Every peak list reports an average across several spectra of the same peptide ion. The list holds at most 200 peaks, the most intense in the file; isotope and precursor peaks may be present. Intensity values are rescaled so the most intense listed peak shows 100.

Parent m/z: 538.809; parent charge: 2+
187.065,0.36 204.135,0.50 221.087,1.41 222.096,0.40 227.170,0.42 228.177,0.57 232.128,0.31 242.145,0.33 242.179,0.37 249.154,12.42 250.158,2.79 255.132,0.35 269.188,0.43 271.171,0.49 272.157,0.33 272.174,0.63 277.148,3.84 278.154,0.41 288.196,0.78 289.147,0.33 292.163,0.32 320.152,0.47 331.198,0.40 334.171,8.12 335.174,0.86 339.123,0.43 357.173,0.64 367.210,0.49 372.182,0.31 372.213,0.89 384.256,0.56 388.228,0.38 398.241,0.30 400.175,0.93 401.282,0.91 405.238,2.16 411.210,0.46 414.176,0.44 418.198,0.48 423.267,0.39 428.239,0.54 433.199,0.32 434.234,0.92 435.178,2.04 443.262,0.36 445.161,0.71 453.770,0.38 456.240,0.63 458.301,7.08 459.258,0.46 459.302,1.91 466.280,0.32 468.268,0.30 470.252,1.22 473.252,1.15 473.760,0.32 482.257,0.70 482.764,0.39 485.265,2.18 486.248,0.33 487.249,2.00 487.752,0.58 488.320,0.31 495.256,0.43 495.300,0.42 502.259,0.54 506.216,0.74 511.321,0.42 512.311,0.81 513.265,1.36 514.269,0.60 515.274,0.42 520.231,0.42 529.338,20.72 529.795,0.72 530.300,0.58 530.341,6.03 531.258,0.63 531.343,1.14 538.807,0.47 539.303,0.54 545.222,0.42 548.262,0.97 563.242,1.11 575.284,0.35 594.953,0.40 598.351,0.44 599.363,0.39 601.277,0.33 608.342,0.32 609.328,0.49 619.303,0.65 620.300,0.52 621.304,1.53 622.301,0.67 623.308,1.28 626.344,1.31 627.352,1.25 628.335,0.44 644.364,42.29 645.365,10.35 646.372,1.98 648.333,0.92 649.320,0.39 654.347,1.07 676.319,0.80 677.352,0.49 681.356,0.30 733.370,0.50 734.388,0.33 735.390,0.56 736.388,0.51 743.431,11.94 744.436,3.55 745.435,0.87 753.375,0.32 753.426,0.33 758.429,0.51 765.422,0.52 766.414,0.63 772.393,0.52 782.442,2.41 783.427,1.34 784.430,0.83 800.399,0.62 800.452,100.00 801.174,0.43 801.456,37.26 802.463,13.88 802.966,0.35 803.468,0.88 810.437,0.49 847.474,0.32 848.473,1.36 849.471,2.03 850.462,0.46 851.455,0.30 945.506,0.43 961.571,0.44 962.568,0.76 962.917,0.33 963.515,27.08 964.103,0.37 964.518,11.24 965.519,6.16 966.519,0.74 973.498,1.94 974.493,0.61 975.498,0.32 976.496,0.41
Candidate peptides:
  LYGVDAGLIR [0.99]
Mods: none
Monoisotopic mass: 1075.6026 Da
Matched intensity: 86%
Order not shown by the fragments: I9-R10
Fragment matches: DA internal at 187.065, YG internal at 221.087, LI internal at 227.170, AGL internal at 242.145, a2 at 249.154, a2 13C at 250.158, y2-NH3 at 271.171, b2 at 277.148, b2 13C at 278.154, y2 at 288.196, YGV internal at 320.152, b3 at 334.171, b3 13C at 335.174, DAGL internal at 357.173, y3-NH3 at 384.256, y3 at 401.282, YGVD internal at 435.178, y4 at 458.301, y4 13C at 459.302, y9-H2O++ at 473.252, y9-H2O++ 13C at 473.760, y9++ at 482.257, y9++ 13C at 482.764, y5-NH3 at 512.311, y5 at 529.338, prec-H2O++ at 529.795, prec-H2O++ 13C at 530.300, y5 13C at 530.341, y5 13C2 at 531.343, prec++ at 538.807, prec++ 13C at 539.303, b5 at 548.262, b6 at 619.303, b6 13C at 620.300, y6 at 644.364, y6 13C at 645.365, y6 13C2 at 646.372, a7 at 648.333, b7 at 676.319, y7 at 743.431, y7 13C at 744.436, y7 13C2 at 745.435, y8-H2O at 782.442, y8-NH3 at 783.427, y8-NH3 13C at 784.430, y8 at 800.452, y8 13C at 801.456, y8 13C2 at 802.463, y8 13C3 at 803.468, y9-H2O at 945.506, y9 at 963.515, y9 13C at 964.518, y9 13C2 at 965.519, y9 13C3 at 966.519

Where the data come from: Sample species: Zea mays. The spectra were recorded with CID fragmentation.